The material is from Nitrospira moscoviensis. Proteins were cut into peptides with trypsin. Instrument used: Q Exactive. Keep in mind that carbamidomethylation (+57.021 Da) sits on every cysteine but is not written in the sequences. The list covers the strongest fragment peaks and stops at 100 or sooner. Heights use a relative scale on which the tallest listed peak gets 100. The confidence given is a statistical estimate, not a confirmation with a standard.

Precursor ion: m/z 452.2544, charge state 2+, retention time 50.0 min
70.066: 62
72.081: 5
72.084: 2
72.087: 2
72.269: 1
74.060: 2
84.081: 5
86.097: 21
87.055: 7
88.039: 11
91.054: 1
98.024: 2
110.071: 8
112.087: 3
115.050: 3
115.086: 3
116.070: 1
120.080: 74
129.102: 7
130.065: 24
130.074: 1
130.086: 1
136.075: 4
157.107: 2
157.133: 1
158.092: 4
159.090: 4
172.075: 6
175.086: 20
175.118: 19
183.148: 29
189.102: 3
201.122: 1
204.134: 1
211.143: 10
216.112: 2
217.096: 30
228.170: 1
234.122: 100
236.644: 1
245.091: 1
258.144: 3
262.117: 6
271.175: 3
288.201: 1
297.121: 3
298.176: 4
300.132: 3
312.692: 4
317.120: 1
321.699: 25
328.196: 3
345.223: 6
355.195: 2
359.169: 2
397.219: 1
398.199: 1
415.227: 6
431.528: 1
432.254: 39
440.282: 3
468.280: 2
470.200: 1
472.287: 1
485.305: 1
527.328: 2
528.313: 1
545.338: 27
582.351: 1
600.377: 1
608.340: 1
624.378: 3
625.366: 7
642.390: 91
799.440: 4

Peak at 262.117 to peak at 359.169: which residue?
The residue matching the gap of 97.052 is proline (P), residue mass 97.053.

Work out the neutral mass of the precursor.
902.494 Da, i.e. (m/z − 1.00728) × 2.

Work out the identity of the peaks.
175.12 [y1] | 288.20 [y2] | 345.22 [y3] | 432.25 [y4] | 545.34 [y5] | 642.39 [y6] | 321.70 [y6^2] | 262.12 [b2] | 359.17 [b3] | 157.11 [y1-H2O] | 158.09 [y1-NH3] | 271.18 [y2-NH3] | 328.20 [y3-NH3] | 415.23 [y4-NH3] | 527.33 [y5-H2O] | 528.31 [y5-NH3] | 624.38 [y6-H2O] | 625.37 [y6-NH3] | 312.69 [y6-H2O^2] | 245.09 [b2-NH3] | 87.06 [a1] | 234.12 [a2] | 183.15 [int. PL-CO] | 201.12 [int. LS] | 211.14 [int. PL] | 258.14 [int. LSG] | 298.18 [int. PLS] | 355.20 [int. PLSG] | 468.28 [int. PLSGL] | 70.07 [Imm-P] | 86.10 [Imm-L/I] | 112.09 [Imm-R-NH3] | 120.08 [Imm-F]

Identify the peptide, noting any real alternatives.
NFPLSGLR (prob. 99%)